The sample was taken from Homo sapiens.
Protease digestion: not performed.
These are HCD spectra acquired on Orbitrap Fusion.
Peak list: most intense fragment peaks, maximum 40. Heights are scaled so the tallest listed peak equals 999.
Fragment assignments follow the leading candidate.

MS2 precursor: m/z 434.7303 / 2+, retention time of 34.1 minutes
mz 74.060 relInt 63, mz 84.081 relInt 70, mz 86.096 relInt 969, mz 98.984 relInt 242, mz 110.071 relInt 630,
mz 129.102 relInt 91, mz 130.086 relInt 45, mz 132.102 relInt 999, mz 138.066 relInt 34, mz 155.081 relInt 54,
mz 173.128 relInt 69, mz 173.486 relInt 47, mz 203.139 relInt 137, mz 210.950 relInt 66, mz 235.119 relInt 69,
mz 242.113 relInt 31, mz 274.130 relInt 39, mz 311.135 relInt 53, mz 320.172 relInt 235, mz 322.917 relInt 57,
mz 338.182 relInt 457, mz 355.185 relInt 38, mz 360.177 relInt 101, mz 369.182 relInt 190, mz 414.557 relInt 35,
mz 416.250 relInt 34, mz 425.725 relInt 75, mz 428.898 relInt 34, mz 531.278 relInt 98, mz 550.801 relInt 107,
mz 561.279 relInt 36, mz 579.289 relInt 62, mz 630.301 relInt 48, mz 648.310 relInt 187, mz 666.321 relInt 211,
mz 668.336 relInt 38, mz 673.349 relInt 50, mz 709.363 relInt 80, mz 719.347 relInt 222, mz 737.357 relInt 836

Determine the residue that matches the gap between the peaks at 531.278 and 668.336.
Difference 137.058, in line with histidine (H) (residue mass 137.059).

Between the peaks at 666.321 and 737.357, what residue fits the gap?
A gap of 71.036 fits alanine (A), residue mass 71.037.

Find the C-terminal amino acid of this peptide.
L/I (leucine or isoleucine).

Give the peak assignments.
- y(1), 132.102
- y(2), 203.139
- y(6), 531.278
- y(7), 668.336
- b(3), 338.182
- b(6), 579.289
- b(7), 666.321
- b(8), 737.357
- b(8)++, 369.182
- b(3)-H2O, 320.172
- b(6)-H2O, 561.279
- b(7)-H2O, 648.310
- b(8)-H2O, 719.347
- b(8)-H2O++, 360.177
- a(2), 173.128
- a(8), 709.363
- precursor-H2O++, 425.725
- internal PG, 155.081
- internal HP, 235.119
- internal PGS, 242.113
- immonium L/I, 86.096
- immonium H, 110.071

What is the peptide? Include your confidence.
* SLHPGSSAL	0.99

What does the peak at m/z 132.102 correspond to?
The signal at m/z 132.102 corresponds to y(1), namely the last residue (L), charge 1+.

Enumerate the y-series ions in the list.
y1, y2, y6 and y7.